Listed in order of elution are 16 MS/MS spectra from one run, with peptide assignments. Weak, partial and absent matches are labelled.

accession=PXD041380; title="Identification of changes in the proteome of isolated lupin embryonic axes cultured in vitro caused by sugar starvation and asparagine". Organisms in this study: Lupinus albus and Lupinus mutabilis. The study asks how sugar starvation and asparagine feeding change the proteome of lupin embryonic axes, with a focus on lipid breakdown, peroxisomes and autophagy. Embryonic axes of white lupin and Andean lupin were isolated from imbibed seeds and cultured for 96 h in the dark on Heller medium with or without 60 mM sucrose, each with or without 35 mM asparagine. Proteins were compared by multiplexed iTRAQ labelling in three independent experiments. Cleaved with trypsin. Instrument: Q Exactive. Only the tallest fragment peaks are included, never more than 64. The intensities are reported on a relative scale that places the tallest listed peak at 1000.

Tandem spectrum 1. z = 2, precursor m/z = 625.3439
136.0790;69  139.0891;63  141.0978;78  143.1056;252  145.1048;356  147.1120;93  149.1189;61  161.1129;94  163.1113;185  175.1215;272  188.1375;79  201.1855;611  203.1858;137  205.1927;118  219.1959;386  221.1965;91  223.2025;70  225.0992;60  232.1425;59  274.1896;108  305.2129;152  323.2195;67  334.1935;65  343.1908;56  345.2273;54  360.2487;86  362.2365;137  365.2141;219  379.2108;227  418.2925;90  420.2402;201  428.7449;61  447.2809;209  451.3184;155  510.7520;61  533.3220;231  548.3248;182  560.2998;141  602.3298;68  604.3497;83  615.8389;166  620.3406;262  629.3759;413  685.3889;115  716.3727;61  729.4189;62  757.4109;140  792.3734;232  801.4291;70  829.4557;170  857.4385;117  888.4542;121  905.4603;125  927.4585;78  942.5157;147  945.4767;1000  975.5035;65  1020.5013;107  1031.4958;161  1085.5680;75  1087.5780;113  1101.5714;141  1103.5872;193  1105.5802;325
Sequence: [iTRAQ8plex]-GSGDGNIIGR
ID confidence: good
Elemental formula: C44[13C]7H88N17[15N]O18; Explained intensity: 16%; Neutral mass: 1248.673 Da
Peaks accounted for:
* 175.1215 = y1
* 232.1425 = y2
* 305.2129 = intact tag
* 345.2273 = y3
* 362.2365 = b1
* 629.3759 = y6
* 792.3734 = b6
* 801.4291 = y8
* 888.4542 = y9
* 905.4603 = b7

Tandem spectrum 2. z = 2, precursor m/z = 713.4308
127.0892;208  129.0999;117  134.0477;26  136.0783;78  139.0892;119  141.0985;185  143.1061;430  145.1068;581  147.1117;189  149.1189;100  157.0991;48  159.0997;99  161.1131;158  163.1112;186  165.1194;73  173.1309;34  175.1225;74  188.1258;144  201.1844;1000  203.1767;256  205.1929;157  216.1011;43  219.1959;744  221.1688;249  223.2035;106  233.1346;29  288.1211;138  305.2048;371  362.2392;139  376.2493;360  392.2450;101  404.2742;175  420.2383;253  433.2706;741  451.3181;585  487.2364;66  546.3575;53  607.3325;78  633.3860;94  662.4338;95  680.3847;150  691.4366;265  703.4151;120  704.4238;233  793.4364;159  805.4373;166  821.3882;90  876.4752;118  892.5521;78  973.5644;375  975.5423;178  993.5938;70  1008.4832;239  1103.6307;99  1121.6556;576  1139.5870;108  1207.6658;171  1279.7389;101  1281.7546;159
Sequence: [iTRAQ8plex]-GATVGDAVK[iTRAQ8plex]
ID confidence: good
Elemental formula: C48[13C]14H108N16[15N]2O19; Explained intensity: 20%; Neutral mass: 1424.847 Da
Peaks accounted for:
* 362.2392 = b1
* 433.2706 = b2
* 451.3181 = y1
* 633.3860 = b4
* 704.4238 = prec-H2O^2
* 805.4373 = b6
* 876.4752 = b7
* 892.5521 = y6
* 975.5423 = b8
* 993.5938 = y7

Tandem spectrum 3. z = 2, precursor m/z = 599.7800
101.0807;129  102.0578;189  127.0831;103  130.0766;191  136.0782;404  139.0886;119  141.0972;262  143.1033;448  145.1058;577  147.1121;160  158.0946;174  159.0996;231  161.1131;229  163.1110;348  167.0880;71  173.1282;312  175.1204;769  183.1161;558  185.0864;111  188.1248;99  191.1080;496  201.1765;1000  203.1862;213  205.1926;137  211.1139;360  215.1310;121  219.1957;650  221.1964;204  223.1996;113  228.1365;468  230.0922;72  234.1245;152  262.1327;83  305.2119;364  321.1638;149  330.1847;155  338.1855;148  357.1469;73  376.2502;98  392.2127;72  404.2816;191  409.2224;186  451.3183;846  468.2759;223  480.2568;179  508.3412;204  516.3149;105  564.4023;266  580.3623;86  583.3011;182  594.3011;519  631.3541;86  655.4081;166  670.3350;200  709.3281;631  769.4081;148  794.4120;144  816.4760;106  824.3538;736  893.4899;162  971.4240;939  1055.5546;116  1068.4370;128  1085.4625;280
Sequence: none found
Neutral mass: 1197.545 Da

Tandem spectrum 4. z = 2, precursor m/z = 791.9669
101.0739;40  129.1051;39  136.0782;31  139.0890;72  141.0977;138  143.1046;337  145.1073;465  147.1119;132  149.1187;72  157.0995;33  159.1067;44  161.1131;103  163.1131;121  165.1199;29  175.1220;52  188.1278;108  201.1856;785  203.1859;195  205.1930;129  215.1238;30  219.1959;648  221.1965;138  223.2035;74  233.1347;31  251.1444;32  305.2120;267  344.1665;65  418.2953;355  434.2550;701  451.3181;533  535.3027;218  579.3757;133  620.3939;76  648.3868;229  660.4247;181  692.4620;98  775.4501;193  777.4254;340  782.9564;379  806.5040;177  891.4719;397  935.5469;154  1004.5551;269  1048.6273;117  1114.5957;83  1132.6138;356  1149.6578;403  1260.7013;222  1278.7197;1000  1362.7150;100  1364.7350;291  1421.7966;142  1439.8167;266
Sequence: [iTRAQ8plex]-ETAIGDLQK[iTRAQ8plex]
ID confidence: speculative
Also possible: [iTRAQ8plex]-ETIAGDLQK[iTRAQ8plex] [speculative]
These differ by one swap of neighbours.
Neutral mass: 1581.919 Da
Peaks accounted for for the leading candidate:
* 305.2120 = intact tag
* 434.2550 = b1
* 451.3181 = y1
* 535.3027 = b2
* 579.3757 = y2
* 692.4620 = y3
* 782.9564 = prec-H2O^2
* 891.4719 = b6
* 1004.5551 = b7
* 1048.6273 = y7
* 1114.5957 = b8-H2O
* 1132.6138 = b8

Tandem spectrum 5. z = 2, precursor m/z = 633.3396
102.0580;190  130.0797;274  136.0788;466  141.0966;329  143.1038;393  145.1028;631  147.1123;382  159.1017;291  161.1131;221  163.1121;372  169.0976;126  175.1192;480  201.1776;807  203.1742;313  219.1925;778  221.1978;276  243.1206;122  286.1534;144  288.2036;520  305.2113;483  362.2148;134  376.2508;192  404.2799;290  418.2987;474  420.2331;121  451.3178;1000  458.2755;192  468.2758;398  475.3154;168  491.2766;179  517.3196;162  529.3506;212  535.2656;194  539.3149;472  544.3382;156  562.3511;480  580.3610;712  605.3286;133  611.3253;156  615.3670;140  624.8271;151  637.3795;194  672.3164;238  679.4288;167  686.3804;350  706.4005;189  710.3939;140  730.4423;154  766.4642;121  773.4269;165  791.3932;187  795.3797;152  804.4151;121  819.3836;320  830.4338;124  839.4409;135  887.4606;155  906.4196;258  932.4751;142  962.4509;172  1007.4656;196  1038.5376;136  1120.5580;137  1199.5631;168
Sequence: no reliable match
Neutral mass: 1264.665 Da
A peptide near this m/z would explain some peaks: [iTRAQ8plex]-YAFSGGQDSVEK[iTRAQ8plex] [z=3] - y1 451.3178, b2 539.3149, y2 580.3610, y3 679.4288, b3 686.3804, y4 766.4642, b5 830.4338, b6 887.4606

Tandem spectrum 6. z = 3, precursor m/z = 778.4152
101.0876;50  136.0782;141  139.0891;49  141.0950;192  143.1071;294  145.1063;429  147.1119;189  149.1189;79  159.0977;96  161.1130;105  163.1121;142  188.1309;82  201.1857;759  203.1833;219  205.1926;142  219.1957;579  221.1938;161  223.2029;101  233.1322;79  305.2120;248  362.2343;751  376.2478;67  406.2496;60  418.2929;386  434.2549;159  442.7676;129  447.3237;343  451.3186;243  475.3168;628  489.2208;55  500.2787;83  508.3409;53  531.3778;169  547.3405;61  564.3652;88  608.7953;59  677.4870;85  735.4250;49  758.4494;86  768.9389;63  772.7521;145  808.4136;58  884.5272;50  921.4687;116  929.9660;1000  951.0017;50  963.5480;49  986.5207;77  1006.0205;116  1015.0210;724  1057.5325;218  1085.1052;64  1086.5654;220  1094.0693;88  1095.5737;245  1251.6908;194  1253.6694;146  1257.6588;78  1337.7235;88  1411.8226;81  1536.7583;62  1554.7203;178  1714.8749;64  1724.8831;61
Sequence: [iTRAQ8plex]-GIPYNNIEEDRYNK[iTRAQ8plex]
ID confidence: fair
Neutral mass: 2332.224 Da
Peaks accounted for:
* 136.0782 = imm(Y)
* 305.2120 = intact tag
* 362.2343 = b1
* 434.2549 = y4-NH3^2
* 442.7676 = y4^2
* 447.3237 = a2
* 451.3186 = y1
* 475.3168 = b2
* 500.2787 = y5^2
* 735.4250 = b4
* 772.7521 = prec-NH3^3
* 884.5272 = y4
* 929.9660 = y12^2
* 986.5207 = y13^2
* 1257.6588 = y7

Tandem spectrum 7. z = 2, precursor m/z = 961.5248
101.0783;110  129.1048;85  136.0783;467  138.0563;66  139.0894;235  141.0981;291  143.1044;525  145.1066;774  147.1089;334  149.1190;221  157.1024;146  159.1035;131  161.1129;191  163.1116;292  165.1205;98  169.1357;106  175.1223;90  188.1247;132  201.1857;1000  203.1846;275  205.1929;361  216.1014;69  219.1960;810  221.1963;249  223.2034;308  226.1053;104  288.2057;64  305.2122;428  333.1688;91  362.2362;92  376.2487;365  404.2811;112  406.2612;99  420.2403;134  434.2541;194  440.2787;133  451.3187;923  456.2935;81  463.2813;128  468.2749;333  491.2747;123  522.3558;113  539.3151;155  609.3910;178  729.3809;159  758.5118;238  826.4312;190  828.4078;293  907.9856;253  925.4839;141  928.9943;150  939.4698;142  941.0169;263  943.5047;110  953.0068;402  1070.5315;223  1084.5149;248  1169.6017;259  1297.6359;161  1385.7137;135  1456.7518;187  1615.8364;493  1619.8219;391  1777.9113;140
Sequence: not identified
Neutral mass: 1921.035 Da

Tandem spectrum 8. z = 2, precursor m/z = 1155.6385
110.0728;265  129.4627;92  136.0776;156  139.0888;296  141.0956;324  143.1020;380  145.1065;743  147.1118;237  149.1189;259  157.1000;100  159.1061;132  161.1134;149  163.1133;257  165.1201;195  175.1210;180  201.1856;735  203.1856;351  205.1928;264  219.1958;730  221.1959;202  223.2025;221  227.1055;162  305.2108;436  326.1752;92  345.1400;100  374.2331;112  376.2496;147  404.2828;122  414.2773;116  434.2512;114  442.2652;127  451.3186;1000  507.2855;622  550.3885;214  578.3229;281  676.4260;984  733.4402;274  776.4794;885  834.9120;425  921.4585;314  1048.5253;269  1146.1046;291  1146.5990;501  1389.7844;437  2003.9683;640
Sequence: unidentified
Neutral mass: 2309.262 Da

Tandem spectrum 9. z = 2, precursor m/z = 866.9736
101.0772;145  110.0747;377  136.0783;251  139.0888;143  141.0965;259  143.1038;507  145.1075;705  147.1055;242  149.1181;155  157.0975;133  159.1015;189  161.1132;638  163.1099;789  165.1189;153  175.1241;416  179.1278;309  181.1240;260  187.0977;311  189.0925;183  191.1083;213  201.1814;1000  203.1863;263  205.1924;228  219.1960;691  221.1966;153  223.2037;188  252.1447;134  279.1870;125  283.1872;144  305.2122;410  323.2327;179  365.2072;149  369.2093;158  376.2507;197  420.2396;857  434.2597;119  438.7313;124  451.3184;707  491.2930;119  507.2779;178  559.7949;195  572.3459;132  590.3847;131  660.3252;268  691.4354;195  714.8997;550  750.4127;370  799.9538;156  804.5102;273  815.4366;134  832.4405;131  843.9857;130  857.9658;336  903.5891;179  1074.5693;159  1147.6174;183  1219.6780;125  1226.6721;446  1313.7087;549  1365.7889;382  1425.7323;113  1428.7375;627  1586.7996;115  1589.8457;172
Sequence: [iTRAQ8plex]-DSPVELEVGQSLR
ID confidence: fair
Neutral mass: 1731.933 Da
Peaks accounted for:
* 305.2122 = intact tag
* 420.2396 = b1
* 507.2779 = b2
* 832.4405 = b5
* 857.9658 = prec-H2O^2
* 1074.5693 = b7
* 1226.6721 = y11
* 1313.7087 = y12
* 1428.7375 = b11-NH3

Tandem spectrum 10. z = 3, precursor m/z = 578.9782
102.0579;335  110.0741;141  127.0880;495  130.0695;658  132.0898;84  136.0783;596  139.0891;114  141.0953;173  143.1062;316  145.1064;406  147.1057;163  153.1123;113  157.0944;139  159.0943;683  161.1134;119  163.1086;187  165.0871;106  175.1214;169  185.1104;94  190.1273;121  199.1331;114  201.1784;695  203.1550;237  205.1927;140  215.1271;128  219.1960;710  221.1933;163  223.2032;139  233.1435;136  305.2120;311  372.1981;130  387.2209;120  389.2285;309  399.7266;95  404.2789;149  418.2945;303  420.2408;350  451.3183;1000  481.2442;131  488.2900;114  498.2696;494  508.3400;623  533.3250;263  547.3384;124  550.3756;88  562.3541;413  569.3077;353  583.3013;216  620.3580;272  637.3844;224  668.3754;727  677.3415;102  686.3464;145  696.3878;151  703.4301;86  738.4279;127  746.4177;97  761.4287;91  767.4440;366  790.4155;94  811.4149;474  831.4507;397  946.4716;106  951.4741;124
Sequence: [iTRAQ8plex]-DYLDWTEGK[iTRAQ8plex]
ID confidence: firm
Elemental formula: C65[13C]14H119N17[15N]2O24; Explained intensity: 30%; Neutral mass: 1733.913 Da
Peaks accounted for:
* 136.0783 = imm(Y)
* 159.0943 = imm(W)
* 305.2120 = intact tag
* 420.2408 = b1
* 451.3183 = y1
* 508.3400 = y2
* 583.3013 = b2
* 620.3580 = y3-NH3
* 637.3844 = y3
* 696.3878 = b3
* 738.4279 = y4
* 811.4149 = b4

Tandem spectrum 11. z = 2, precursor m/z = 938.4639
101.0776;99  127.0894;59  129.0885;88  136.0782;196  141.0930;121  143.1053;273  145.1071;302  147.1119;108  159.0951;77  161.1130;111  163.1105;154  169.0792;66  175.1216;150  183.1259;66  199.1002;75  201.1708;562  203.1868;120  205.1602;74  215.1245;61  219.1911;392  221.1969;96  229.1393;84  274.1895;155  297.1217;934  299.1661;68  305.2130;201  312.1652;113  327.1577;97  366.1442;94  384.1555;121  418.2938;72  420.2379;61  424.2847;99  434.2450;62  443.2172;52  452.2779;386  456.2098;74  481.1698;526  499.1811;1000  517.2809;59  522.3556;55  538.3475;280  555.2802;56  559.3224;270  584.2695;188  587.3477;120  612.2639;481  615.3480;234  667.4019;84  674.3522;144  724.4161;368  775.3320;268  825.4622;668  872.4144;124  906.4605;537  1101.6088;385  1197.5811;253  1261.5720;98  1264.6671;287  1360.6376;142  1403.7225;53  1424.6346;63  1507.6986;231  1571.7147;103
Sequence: [iTRAQ8plex]-FYPIDM[Oxidation]DDGVEVR
ID confidence: tentative
Neutral mass: 1874.913 Da
Peaks accounted for:
* 136.0782 = imm(Y)
* 175.1216 = y1
* 274.1895 = y2
* 305.2130 = intact tag
* 424.2847 = a1
* 452.2779 = b1
* 559.3224 = y5
* 587.3477 = a2
* 615.3480 = b2
* 674.3522 = y6
* 872.4144 = y8-CH4SO
* 906.4605 = prec-CH4SO^2
* 1197.5811 = y11-CH4SO
* 1261.5720 = y11
* 1360.6376 = y12-CH4SO
* 1424.6346 = y12

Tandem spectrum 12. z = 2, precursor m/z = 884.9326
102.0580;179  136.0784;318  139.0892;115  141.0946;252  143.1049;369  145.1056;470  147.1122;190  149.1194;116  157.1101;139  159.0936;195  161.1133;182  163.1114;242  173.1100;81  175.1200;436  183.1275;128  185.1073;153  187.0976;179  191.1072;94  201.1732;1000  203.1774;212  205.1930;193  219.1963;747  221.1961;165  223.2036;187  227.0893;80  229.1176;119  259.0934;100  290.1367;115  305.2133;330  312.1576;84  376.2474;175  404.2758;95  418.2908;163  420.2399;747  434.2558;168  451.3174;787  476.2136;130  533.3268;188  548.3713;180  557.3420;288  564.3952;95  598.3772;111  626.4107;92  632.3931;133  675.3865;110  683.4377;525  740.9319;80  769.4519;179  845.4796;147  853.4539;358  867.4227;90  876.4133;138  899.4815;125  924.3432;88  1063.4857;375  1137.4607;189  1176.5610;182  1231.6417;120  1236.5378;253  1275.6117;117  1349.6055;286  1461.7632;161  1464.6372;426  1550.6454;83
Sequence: [iTRAQ8plex]-DIVNVVAC[Methylthio]EGEDR
ID confidence: fair
Neutral mass: 1767.851 Da
Peaks accounted for:
* 157.1101 = y1-H2O
* 175.1200 = y1
* 305.2133 = intact tag
* 420.2399 = b1
* 476.2136 = y4
* 533.3268 = b2
* 632.3931 = b3
* 876.4133 = prec-NH3^2
* 924.3432 = y8
* 1137.4607 = y10
* 1236.5378 = y11
* 1349.6055 = y12

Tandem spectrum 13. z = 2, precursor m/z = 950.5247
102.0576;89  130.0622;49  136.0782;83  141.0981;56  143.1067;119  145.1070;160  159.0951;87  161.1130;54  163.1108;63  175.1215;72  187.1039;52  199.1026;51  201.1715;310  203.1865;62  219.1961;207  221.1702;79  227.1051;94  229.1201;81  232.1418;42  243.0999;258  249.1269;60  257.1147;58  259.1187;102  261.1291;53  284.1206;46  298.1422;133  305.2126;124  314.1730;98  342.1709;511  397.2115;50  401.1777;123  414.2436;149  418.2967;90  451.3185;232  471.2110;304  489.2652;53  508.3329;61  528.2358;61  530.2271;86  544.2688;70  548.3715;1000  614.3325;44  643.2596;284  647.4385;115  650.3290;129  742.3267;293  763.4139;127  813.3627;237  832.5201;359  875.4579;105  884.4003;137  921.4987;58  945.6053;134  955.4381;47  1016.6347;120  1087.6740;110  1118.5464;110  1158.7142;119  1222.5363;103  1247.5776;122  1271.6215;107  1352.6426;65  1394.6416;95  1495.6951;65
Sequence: [Acetyl]-AEVEGDVAAAIGQVPK[iTRAQ8plex]
ID confidence: firm
Elemental formula: C76[13C]7H138N21[15N]O28; Explained intensity: 54%; From protein: Putative ribosomal protein S19/S15 (Lalb_Chr16g0387631, A0A6A4P7G3); Neutral mass: 1899.035 Da
Peaks accounted for:
* 229.1201 = int. EV
* 243.0999 = b2
* 305.2126 = intact tag
* 314.1730 = a3
* 342.1709 = b3
* 451.3185 = y1
* 471.2110 = b4
* 528.2358 = b5
* 548.3715 = y2
* 643.2596 = b6
* 647.4385 = y3
* 742.3267 = b7
* 813.3627 = b8
* 832.5201 = y5
* 884.4003 = b9
* 945.6053 = y6
* 955.4381 = b10
* 1016.6347 = y7
* 1087.6740 = y8
* 1158.7142 = y9

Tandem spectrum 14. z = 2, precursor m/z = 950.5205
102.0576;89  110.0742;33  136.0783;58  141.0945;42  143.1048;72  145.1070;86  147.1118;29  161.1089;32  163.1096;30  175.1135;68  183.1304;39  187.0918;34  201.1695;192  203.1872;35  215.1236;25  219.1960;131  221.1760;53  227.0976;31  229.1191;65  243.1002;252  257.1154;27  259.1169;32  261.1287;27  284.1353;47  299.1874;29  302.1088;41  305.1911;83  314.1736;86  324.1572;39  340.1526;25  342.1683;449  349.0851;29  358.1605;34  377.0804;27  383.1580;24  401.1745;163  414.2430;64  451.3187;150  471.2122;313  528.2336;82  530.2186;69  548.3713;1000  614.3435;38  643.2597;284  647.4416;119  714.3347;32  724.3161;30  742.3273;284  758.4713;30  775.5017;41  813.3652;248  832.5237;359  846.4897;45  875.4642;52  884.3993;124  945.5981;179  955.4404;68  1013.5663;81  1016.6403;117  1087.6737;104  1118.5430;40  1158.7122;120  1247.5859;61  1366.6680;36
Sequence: [Acetyl]-AEVEGDVAAAIGQVPK[iTRAQ8plex]
ID confidence: firm
Elemental formula: C76[13C]7H138N21[15N]O28; Explained intensity: 69%; From protein: Putative ribosomal protein S19/S15 (Lalb_Chr16g0387631, A0A6A4P7G3); Neutral mass: 1899.026 Da
Peaks accounted for:
* 229.1191 = int. EV
* 243.1002 = b2
* 314.1736 = a3
* 324.1572 = b3-H2O
* 340.1526 = int. EVE-H2O
* 342.1683 = b3
* 358.1605 = int. EVE
* 451.3187 = y1
* 471.2122 = b4
* 528.2336 = b5
* 548.3713 = y2
* 643.2597 = b6
* 647.4416 = y3
* 714.3347 = a7
* 724.3161 = b7-H2O
* 742.3273 = b7
* 758.4713 = y4-NH3
* 775.5017 = y4
* 813.3652 = b8
* 832.5237 = y5
* 884.3993 = b9
* 945.5981 = y6
* 955.4404 = b10
* 1016.6403 = y7
* 1087.6737 = y8
* 1158.7122 = y9

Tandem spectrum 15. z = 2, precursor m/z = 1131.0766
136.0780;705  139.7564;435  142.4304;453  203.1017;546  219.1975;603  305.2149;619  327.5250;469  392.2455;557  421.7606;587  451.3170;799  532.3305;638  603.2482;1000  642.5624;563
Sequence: unidentified
Neutral mass: 2260.139 Da

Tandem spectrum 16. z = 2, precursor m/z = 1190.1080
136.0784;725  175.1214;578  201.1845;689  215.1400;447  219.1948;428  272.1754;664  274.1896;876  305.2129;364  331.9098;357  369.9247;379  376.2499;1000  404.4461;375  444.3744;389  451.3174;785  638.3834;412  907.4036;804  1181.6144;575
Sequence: no reliable match
Neutral mass: 2378.201 Da